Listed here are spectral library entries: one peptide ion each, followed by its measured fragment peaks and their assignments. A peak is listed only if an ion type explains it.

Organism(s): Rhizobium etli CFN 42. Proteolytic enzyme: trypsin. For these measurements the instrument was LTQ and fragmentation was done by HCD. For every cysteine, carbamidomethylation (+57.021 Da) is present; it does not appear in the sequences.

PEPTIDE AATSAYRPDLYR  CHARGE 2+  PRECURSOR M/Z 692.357
- 115.087|39 = a2
- 136.076|159 = Y immonium
- 143.082|47 = b2
- 175.120|663 = y1
- 244.129|55 = b3
- 321.158|50 = y2-NH3
- 338.183|42 = y2
- 384.190|45 = b5-H2O
- 402.201|36 = b5
- 451.268|954 = y3
- 527.279|37 = y8^2+
- 621.326|50 = y10^2+
- 663.345|268 = y5
- 683.351|270 = parent-H2O^2+
- 721.363|66 = b7
- 802.423|67 = y6-NH3
- 933.444|1000 = b9
- 965.485|205 = y7-NH3
- 1036.526|155 = y8-NH3
- 1046.530|106 = b10
- 1123.556|164 = y9-NH3
- 1181.597|119 = a11
- 1209.590|322 = b11
- 1224.609|64 = y10-NH3
Estimated confidence: firm, 99%

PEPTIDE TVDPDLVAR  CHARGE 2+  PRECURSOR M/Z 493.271
- 173.129|1000 = a2
- 175.120|42 = y1
- 185.093|26 = DP-CO internal
- 201.124|259 = b2
- 213.088|31 = DP internal
- 215.104|19 = VD internal
- 246.157|34 = y2
- 298.142|14 = b3-H2O
- 316.152|108 = b3
- 326.172|17 = PDL internal
- 328.116|33 = DPD internal
- 335.699|151 = y6^2+
- 345.226|50 = y3
- 393.213|36 = y7^2+
- 441.201|18 = DPDL internal
- 458.311|174 = y4
- 573.338|90 = y5
- 653.364|13 = y6-NH3
- 670.391|904 = y6
- 768.396|15 = y7-NH3
- 785.419|614 = y7
- 884.488|18 = y8
Estimated confidence: firm, 99%

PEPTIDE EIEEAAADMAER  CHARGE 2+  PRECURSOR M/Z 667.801
- 175.120|647 = y1
- 215.140|861 = a2
- 225.124|198 = b2-H2O
- 243.135|296 = b2
- 258.110|65 = AAD internal
- 304.163|67 = y2
- 312.122|255 = EEA-H2O internal
- 330.132|214 = EEA internal
- 354.168|188 = b3-H2O
- 372.179|62 = b3
- 506.242|451 = y4
- 554.249|96 = b5-H2O
- 621.268|459 = y5
- 658.792|58 = parent-H2O^2+
- 692.307|796 = y6
- 763.343|1000 = y7
- 834.380|752 = y8
- 945.414|103 = y9-H2O
- 963.423|558 = y9
- 1074.461|161 = y10-H2O
- 1092.467|813 = y10
Estimated confidence: firm, 99%

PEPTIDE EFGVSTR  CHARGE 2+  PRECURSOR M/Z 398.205
- 120.081|218 = F immonium
- 129.103|248 = GV-CO internal
- 157.098|34 = GV internal
- 158.093|40 = y1-NH3
- 161.093|11 = ST-CO internal
- 175.120|182 = y1
- 189.088|21 = ST internal
- 205.098|14 = FG internal
- 244.131|15 = GVS internal
- 249.125|301 = a2
- 251.144|18 = y5-H2O^2+
- 259.109|212 = b2-H2O
- 259.141|37 = y2-NH3
- 276.168|82 = y2
- 277.119|17 = b2
- 316.131|16 = b3-H2O
- 345.190|22 = y3-H2O
- 346.174|57 = y3-NH3
- 363.200|1000 = y3
- 462.269|122 = y4
- 501.280|22 = y5-H2O
- 502.263|20 = y5-NH3
- 519.291|882 = y5
- 666.360|48 = y6
Estimated confidence: firm, 99%

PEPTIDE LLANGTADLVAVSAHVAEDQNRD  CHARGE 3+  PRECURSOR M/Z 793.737
- 110.072|112 = H immonium
- 157.134|67 = LA-CO internal
- 171.113|51 = VA internal
- 185.129|57 = LA internal
- 186.088|71 = AN internal
- 199.182|1000 = a2
- 227.177|652 = b2
- 298.214|122 = b3
- 399.226|52 = ADLV internal
- 532.250|231 = y4
- 542.245|69 = y9^2+
- 621.281|66 = y11^2+
- 647.276|96 = y5
- 706.335|176 = y13^2+
- 755.870|180 = y14^2+
- 776.316|73 = y6
- 812.410|112 = y15^2+
- 812.913|130 = y15^2+ iso1
- 847.358|469 = y7
- 869.926|170 = y16^2+
- 905.444|257 = y17^2+
- 946.426|282 = y8
- 955.971|77 = y18^2+
- 956.472|104 = y18^2+ iso1
- 984.478|249 = y19^2+
- 1032.990|57 = y20-NH3^2+
- 1033.486|92 = y20-NH3^2+ iso1
- 1041.498|174 = y20^2+
- 1068.016|65 = y21-H2O^2+
- 1068.510|119 = y21-NH3^2+
- 1077.018|313 = y21^2+
- 1083.487|356 = y9
- 1154.524|164 = y10
- 1241.551|571 = y11
- 1340.624|234 = y12
- 1411.663|457 = y13
- 1510.731|155 = y14
- 1623.812|46 = y15
Estimated confidence: firm, 99%